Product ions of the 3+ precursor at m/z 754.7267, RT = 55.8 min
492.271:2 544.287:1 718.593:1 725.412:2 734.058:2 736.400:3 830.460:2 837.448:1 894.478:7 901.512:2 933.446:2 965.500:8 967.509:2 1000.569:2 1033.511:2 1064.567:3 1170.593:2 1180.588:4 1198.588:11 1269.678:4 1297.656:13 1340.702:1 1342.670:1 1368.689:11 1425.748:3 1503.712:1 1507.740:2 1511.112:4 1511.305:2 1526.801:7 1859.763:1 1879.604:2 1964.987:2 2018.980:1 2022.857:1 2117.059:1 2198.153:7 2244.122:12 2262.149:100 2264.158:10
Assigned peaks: 725.41 b6, 736.40 y6, 837.45 y7, 894.48 y8, 901.51 y9-CH4SO, 965.50 y9, 1000.57 y10-CH4SO, 1064.57 y10, 1170.59 a10, 1180.59 b10-H2O, 1198.59 b10, 1297.66 b11, 1340.70 a12, 1368.69 b12, 1425.75 b13, 1526.80 b14, 2117.06 y19-NH3, 2262.15 precursor
Possible identities:
#1 KRGHVFEESQVAGTPM[Oxidation]FVVK, probability 0.90
PTMs: oxidation on M16 | Precursor error: -1.9 ppm | Cleavages seen: 6 of 19 | Protein's organism: Homo sapiens | Observed mass: 2261.158 Da | Residues the ladder does not order: K1-F6, E7-Q10, P15-K20

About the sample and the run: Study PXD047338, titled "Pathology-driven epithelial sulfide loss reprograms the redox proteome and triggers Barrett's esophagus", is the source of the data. Source organism: Homo sapiens. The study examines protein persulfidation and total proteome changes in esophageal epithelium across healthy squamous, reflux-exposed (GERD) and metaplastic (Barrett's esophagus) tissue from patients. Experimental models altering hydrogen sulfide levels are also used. For digestion, trypsin was used. Spectra from timsTOF Pro 2.